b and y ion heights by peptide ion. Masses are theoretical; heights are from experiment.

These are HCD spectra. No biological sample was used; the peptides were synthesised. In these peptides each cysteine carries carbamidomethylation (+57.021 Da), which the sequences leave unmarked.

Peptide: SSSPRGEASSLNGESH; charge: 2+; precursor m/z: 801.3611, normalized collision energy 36
BEGIN PEAKS
156.077   1000 y1
243.109   547 y2
372.151   48 y3
429.173   163 y4
515.257   55 b5
543.216   50 y5
701.321   59 b7
859.390   85 b9
946.422   112 b10
1059.506   193 b11
1173.549   101 b12
1230.571   67 b13
1359.614   204 b14
1446.646   49 b15
END PEAKS

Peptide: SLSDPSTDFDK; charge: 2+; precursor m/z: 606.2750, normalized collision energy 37
BEGIN PEAKS
147.113   154 y1
201.123   452 b2
262.140   85 y2
288.155   43 b3
405.187   161 y7 2+
409.208   203 y3
524.235   123 y4
625.283   135 y5
712.315   188 y6
809.368   1000 y7
924.395   71 y8
1011.427   240 y9
END PEAKS

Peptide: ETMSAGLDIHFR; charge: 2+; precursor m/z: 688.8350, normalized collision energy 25
BEGIN PEAKS
175.119   157 y1
231.098   152 b2
322.187   221 y2
362.138   45 b3
449.170   47 b4
459.246   382 y3
464.754   110 y8 2+
508.270   164 y9 2+
572.330   217 y4
573.790   437 y10 2+
624.314   127 y11 2+
687.357   445 y5
800.441   233 y6
857.463   1000 y7
928.500   443 y8
1015.532   558 y9
1146.572   171 y10
END PEAKS

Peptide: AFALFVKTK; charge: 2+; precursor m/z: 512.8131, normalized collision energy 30
BEGIN PEAKS
147.113   47 y1
219.113   900 b2
248.160   102 y2
290.150   602 b3
311.700   31 y5 2+
368.242   79 y6 2+
376.255   187 y3
403.234   73 b4
403.760   199 y7 2+
475.324   229 y4
477.295   212 y8 2+
550.302   29 b5
622.392   729 y5
649.371   18 b6
735.476   527 y6
806.513   1000 y7
878.513   11 b8
953.582   30 y8
END PEAKS

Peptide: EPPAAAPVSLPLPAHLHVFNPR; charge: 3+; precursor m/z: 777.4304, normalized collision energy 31
BEGIN PEAKS
175.119   72 y1
227.103   138 b2
272.172   107 y2
324.155   42 b3
385.209   25 y6 2+
386.215   58 y3
466.230   83 b5
510.280   69 y8 2+
533.283   113 y4
537.267   175 b6
594.325   421 y10 2+
632.352   76 y5
650.867   25 y11 2+
699.394   522 y12 2+
755.936   93 y13 2+
799.452   229 y14 2+
848.986   72 y15 2+
882.494   100 y7
897.512   1000 y16 2+
933.031   258 y17 2+
968.549   81 y18 2+
1019.553   60 y8
1052.594   189 y20 2+
1187.643   334 y10
1397.780   448 y12
END PEAKS

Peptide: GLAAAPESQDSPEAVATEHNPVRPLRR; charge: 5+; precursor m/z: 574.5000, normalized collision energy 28
BEGIN PEAKS
171.113   283 b2
175.119   184 y1
242.150   259 b3
313.187   204 b4
384.224   266 b5
447.293   62 y7 2+
458.929   39 y11 3+
481.277   33 b6
482.608   80 y12 3+
515.630   114 y13 3+
539.310   183 y14 3+
572.844   138 y9 2+
582.324   129 y15 3+
610.320   90 b7
614.675   1000 y16 3+
637.365   92 y10 2+
643.685   329 y17 3+
682.028   347 y18 3+
687.889   189 y11 2+
697.352   61 b8
723.408   463 y12 2+
724.714   57 y19 3+
753.724   174 y20 3+
772.942   135 y13 2+
808.461   146 y14 2+
829.090   154 y22 3+
872.982   65 y15 2+
921.508   102 y16 2+
END PEAKS

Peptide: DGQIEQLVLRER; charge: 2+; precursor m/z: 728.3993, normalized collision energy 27
BEGIN PEAKS
173.056   9 b2
175.119   118 y1
301.114   68 b3
304.162   18 y2
414.198   18 b4
457.283   86 y7 2+
460.263   8 y3
521.804   11 y8 2+
543.241   15 b5
573.347   9 y4
578.346   20 y9 2+
642.375   23 y10 2+
670.886   1000 y11 2+
672.415   12 y5
784.384   17 b7
883.452   10 b8
913.558   11 y7
1042.600   12 y8
1152.637   7 b10
1281.680   43 b11
END PEAKS

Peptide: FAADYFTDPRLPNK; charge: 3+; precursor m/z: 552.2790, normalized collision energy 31
BEGIN PEAKS
147.113   268 y1
219.113   548 b2
261.156   58 y2
290.150   52 b3
358.208   168 y3
362.727   1000 y6 2+
544.298   509 y9 2+
625.830   281 y10 2+
649.314   73 b11 2+
683.344   207 y11 2+
718.862   600 y12 2+
724.446   798 y6
754.381   328 y13 2+
839.473   68 y7
940.521   167 y8
1087.589   77 y9
END PEAKS

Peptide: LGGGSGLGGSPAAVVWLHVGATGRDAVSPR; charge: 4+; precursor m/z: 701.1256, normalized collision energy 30
BEGIN PEAKS
171.113   156 b2
175.119   56 y1
228.134   89 b3
272.172   26 y2
285.156   69 b4
372.188   141 b5
429.209   187 b6
441.569   123 y13 3+
479.264   61 y14 3+
479.757   36 y9 2+
529.309   72 y5
541.290   171 y15 3+
542.293   161 b7
543.786   242 y11 2+
574.313   150 y16 3+
593.320   215 y12 2+
599.315   31 b8
607.336   67 y17 3+
631.015   82 y18 3+
644.336   51 y6
656.336   57 b9
661.850   628 y13 2+
687.045   1000 y20 3+
716.055   194 y21 3+
718.392   377 y14 2+
735.063   149 y22 3+
743.368   72 b10
754.070   579 y23 3+
758.398   32 b25 3+
791.764   75 y24 3+
808.931   29 b18 2+
810.772   102 y25 3+
811.432   963 y15 2+
858.465   48 b19 2+
860.966   596 y16 2+
910.500   282 y17 2+
946.018   219 y18 2+
981.537   111 y19 2+
982.495   125 b13
1030.063   327 y20 2+
1073.579   42 y21 2+
1081.564   61 b14
1130.601   96 y23 2+
1180.632   42 b15
END PEAKS

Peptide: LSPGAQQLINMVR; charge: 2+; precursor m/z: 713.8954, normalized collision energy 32
BEGIN PEAKS
175.119   54 y1
201.123   29 b2
274.187   29 y2
405.228   31 y3
426.235   6 b5
501.282   6 y8 2+
519.271   123 y4
536.800   8 y9 2+
554.293   4 b6
613.837   1000 y11 2+
632.355   184 y5
657.353   48 y12 2+
682.352   6 b7
745.439   173 y6
795.436   6 b8
873.497   188 y7
1001.556   145 y8
1072.593   70 y9
1129.615   145 y10
1226.667   96 y11
1313.699   4 y12
END PEAKS

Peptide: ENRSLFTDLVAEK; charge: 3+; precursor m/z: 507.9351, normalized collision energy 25
BEGIN PEAKS
147.113   121 y1
223.634   19 y4 2+
244.117   23 b4 2+
276.155   91 y2
280.176   48 y5 2+
300.659   64 b5 2+
337.690   46 y6 2+
347.193   454 y3
374.193   72 b6 2+
388.213   249 y7 2+
400.194   29 b3
424.717   67 b7 2+
446.261   628 y4
461.748   141 y8 2+
482.230   120 b8 2+
487.226   113 b4
538.772   39 b9 2+
559.345   488 y5
588.306   13 b10 2+
600.310   743 b5
623.825   7 b11 2+
639.856   45 y11 2+
674.372   851 y6
696.878   72 y12 2+
747.378   389 b6
775.420   1000 y7
848.426   46 b7
922.488   240 y8
963.453   159 b8
1076.537   41 b9
END PEAKS

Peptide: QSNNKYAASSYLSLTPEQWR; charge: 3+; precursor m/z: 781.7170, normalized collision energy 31
BEGIN PEAKS
175.119   163 y1
358.180   194 y5 2+
408.704   37 y6 2+
489.257   49 y3
526.244   39 b10 2+
618.299   47 y4
715.352   1000 y5
816.400   628 y6
877.416   53 b8
929.484   269 y7
950.484   39 y16 2+
964.448   35 b9
1016.516   620 y8
1051.480   154 b10
1129.600   180 y9
END PEAKS

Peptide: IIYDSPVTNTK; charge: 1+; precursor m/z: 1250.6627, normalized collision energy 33
BEGIN PEAKS
147.113   23 y1
227.175   188 b2
248.160   88 y2
362.203   164 y3
390.239   56 b3
463.251   665 y4
505.266   88 b4
592.298   199 b5
659.372   1000 y6
689.350   109 b6
746.404   639 y7
788.419   97 b7
861.431   151 y8
889.467   53 b8
1003.509   32 b9
1024.495   264 y9
1104.557   35 b10
1137.579   48 y10
END PEAKS